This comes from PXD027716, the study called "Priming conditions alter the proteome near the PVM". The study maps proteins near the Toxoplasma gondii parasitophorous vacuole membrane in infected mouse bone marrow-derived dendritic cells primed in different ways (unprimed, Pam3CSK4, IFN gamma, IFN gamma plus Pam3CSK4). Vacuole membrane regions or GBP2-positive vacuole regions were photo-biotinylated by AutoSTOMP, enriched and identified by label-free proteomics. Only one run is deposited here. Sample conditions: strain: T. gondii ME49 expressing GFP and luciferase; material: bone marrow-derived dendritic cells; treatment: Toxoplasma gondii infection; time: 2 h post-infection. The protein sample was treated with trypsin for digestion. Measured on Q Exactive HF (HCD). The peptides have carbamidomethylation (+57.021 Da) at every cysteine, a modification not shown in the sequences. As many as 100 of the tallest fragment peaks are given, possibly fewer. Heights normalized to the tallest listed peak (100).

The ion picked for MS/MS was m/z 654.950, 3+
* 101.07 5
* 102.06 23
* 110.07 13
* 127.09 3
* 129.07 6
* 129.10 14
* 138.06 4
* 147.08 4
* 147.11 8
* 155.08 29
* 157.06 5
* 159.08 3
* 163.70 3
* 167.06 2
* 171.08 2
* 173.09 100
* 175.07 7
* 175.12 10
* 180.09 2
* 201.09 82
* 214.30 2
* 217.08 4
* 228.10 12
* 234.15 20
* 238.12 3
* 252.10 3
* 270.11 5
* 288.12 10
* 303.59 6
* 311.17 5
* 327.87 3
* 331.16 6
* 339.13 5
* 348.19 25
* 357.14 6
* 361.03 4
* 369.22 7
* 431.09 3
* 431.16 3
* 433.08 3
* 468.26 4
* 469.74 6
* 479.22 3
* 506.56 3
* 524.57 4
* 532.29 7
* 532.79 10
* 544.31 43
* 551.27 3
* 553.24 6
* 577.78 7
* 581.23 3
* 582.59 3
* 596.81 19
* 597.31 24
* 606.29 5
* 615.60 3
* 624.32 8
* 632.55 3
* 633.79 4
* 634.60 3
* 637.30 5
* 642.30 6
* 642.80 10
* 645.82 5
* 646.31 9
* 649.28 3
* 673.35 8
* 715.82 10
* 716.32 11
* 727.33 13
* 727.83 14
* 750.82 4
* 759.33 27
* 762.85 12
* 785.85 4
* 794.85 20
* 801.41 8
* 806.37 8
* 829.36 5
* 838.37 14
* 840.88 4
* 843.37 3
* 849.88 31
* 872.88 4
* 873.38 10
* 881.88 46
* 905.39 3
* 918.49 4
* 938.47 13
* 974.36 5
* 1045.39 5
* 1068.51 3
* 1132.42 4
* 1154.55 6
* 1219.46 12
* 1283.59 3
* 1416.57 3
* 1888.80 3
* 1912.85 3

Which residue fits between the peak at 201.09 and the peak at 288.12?
It works out to 87.03, which fits serine (S) (residue mass 87.03).

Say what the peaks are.
147.11 -> y1 | 234.15 -> y2 | 348.19 -> y3 | 544.31 -> y5 | 673.35 -> y6 | 801.41 -> y7 | 938.47 -> y8 | 469.74 -> y8++ | 1154.55 -> y10 | 577.78 -> y10++ | 1283.59 -> y11 | 642.30 -> y11++ | 715.82 -> y12++ | 759.33 -> y13++ | 794.85 -> y14++ | 838.37 -> y15++ | 881.88 -> y16++ | 201.09 -> b2 | 288.12 -> b3 | 129.10 -> y1-H2O | 331.16 -> y3-NH3 | 633.79 -> y11-NH3++ | 727.33 -> y13-CH4SO++ | 750.82 -> y13-NH3++ | 762.85 -> y14-CH4SO++ | 785.85 -> y14-H2O++ | 806.37 -> y15-CH4SO++ | 829.36 -> y15-H2O++ | 849.88 -> y16-CH4SO++ | 872.88 -> y16-H2O++ | 873.38 -> y16-NH3++ | 270.11 -> b3-H2O | 357.14 -> b4-H2O | 173.09 -> a2 | 649.28 -> prec-NH3+++ | 147.08 -> int(SS-CO) | 157.06 -> int(SS-H2O) | 159.08 -> int(SA) | 175.07 -> int(SS) | 217.08 -> int(ES) | 311.17 -> int(PVN) | 101.07 -> imm(Q) | 102.06 -> imm(E) | 110.07 -> imm(H) | 716.32 -> y12++ M+1 | 727.83 -> y13-CH4SO++ M+1

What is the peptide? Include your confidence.
AESSASM(ox)ESEHQEPVNSK, 0.99

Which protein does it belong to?
Vacuolar protein sorting 13D (Vps13d, B1ART2), residues 1858 to 1875.

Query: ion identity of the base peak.
m/z 173.09 is due to a2, that is, the first 2 residues (AE), charge 1+, minus CO.